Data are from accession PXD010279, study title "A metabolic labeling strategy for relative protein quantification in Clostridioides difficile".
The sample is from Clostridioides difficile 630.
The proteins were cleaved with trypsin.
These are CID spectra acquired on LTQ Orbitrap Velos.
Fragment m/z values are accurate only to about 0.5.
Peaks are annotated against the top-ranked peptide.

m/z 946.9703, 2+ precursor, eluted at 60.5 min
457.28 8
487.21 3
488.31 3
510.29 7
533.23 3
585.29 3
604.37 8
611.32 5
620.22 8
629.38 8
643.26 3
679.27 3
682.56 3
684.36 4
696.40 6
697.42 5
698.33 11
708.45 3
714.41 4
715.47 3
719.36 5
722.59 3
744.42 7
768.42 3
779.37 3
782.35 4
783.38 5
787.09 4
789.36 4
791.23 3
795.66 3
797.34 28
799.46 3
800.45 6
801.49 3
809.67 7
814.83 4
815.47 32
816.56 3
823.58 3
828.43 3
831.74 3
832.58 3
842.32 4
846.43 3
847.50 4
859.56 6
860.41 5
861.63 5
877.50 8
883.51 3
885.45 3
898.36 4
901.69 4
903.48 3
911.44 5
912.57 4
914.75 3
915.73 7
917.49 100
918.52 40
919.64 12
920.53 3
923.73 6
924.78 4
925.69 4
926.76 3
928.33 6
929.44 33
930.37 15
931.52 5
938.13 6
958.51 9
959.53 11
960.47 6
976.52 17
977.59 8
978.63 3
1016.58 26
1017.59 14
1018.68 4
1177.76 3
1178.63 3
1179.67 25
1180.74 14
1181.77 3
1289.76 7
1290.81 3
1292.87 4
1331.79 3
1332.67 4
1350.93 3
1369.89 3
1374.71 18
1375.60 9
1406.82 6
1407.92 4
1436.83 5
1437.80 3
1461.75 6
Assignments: 457.28 = y4, 604.37 = y5 +F, 917.49 = y8 +PSE, 1016.58 = y9 +V, 1179.67 = y10 +Y, 1406.82 = y13 +GGL, 487.21 = b5, 714.41 = b8 +GGL, 877.50 = b9 +Y, 976.52 = b10 +V, 1289.76 = b13 +PSE, 1436.83 = b14 +F, 1331.79 = y12-18, 696.40 = b8-18, 958.51 = b10-18, 959.53 = b10-17, 918.52 = y8+i, 960.47 = b10-17+i, 977.59 = b10+i, 1017.59 = y9+i, 1180.74 = y10+i, 1290.81 = b13+i, 1407.92 = y13+i, 1437.80 = b14+i
Putative IDs:
- GISNDGGLYVPSEFPNVK (very strong, 99%)
Modified residues: none
Molecular formula: C85H129N21O28
Calculated monoisotopic mass: 1891.9316 Da
Backbone bonds with an ion: 6 of 17
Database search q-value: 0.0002
Protein match: Threonine synthase (thrC, Q185Q9)
Location: 22-39
Species: Clostridioides difficile
Neutral mass: 1891.926 Da
Order taken from the database: G1-D5, G6-L8, P11-E13, P15-K18